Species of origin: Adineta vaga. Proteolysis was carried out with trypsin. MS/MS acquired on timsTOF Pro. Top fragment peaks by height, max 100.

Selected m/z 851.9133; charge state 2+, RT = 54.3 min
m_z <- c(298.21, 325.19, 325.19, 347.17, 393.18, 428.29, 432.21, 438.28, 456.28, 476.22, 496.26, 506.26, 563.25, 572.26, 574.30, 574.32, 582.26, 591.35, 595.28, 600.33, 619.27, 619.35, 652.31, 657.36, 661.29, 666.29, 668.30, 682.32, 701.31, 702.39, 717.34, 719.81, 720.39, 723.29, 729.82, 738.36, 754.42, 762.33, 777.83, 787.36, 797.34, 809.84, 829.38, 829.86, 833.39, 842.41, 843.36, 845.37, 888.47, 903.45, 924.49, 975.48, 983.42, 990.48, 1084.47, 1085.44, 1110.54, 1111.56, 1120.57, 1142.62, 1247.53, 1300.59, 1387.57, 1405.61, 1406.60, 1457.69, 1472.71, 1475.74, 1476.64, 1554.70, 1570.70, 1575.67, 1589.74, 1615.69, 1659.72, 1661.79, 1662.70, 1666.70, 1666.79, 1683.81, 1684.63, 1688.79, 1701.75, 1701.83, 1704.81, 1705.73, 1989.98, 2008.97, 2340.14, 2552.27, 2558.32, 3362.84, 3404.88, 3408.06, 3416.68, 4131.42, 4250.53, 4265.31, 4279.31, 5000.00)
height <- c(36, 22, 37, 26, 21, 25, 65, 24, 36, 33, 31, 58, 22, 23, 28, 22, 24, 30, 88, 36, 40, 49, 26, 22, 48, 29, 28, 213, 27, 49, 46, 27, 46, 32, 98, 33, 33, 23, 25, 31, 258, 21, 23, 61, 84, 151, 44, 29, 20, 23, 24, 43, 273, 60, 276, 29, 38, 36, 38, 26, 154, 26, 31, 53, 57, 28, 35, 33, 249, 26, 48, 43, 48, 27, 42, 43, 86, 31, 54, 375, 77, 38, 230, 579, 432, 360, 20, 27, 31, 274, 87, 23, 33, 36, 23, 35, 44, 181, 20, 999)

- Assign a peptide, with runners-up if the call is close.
  1. LIAGTYTWDSYQER (0.99)

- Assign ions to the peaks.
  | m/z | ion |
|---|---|
| 298.21 | b3 |
| 428.29 | a5 |
| 438.28 | b5-H2O |
| 456.28 | b5 |
| 591.35 | a6 |
| 595.28 | y4 |
| 619.35 | b6 |
| 682.32 | y5 |
| 702.39 | b7-H2O |
| 720.39 | b7 |
| 729.82 | y12-H2O^2 |
| 797.34 | y6 |
| 888.47 | b8-H2O |
| 983.42 | y7 |
| 1084.47 | y8 |
| 1247.53 | y9 |
| 1405.61 | y11 |
| 1406.60 | y11 isotope |
| 1476.64 | y12 |
| 1589.74 | y13 |

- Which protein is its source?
  Uncharacterized protein (EDS130_LOCUS24224, A0A814V1G2, Adineta ricciae), residues 227 to 240 (not unique: other genes encoding it, 1).

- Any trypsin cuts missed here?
  Missed sites: 0.

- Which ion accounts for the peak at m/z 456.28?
  You are looking at b5 at m/z 456.28, which corresponds to the first 5 residues (LIAGT), charge 1+.